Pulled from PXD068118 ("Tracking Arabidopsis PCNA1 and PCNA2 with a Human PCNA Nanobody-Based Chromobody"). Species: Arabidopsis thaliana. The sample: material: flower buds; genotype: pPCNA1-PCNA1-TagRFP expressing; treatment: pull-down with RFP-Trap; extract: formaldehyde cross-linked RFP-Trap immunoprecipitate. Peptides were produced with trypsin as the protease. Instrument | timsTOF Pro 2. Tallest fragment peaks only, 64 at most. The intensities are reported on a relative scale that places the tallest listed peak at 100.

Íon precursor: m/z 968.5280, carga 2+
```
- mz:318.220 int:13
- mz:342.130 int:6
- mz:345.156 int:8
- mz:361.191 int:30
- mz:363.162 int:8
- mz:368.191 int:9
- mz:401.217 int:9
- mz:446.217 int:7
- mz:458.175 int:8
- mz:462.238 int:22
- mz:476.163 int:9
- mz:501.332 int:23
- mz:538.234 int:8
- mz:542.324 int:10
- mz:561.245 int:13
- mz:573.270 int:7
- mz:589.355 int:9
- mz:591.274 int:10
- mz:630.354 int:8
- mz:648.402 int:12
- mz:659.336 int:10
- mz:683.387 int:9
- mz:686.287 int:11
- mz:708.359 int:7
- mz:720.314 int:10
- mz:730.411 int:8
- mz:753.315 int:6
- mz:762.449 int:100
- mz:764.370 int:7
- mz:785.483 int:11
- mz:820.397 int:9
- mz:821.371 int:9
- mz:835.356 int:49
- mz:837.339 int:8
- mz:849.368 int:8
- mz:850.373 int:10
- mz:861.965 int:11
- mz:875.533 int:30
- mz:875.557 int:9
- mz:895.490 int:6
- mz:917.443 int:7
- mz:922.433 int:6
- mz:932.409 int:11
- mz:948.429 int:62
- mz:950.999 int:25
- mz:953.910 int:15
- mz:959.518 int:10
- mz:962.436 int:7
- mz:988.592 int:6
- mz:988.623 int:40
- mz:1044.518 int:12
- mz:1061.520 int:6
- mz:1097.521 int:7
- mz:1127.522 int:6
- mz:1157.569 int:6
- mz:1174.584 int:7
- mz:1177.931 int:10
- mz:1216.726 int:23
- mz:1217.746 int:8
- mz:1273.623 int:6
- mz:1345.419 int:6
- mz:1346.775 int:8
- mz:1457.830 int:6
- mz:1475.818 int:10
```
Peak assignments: y7 = 762.449, b8 = 948.429, b7 = 835.356, y9 = 988.623, b3 = 361.191, y8 = 875.533, y5 = 501.332, y11 = 1216.726, b4 = 462.238, y6 = 648.402, y15^2 = 861.965, b6 = 720.314, b5 = 591.274, parent-H2O^2 = 959.518, b5-H2O = 573.270, b10 = 1174.584, b9 = 1061.520, b10-NH3 = 1157.569
Best match: VNFTEEDLLINFLAAVK
Chance of being right: 99%
Calculated monoisotopic mass: 1935.0353 Da
Precursor mass error: +3.2 ppm
Intensity explained: 53%
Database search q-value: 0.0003
Observed mass: 1935.041 Da
Order taken from the database: V1-N2, L13-K17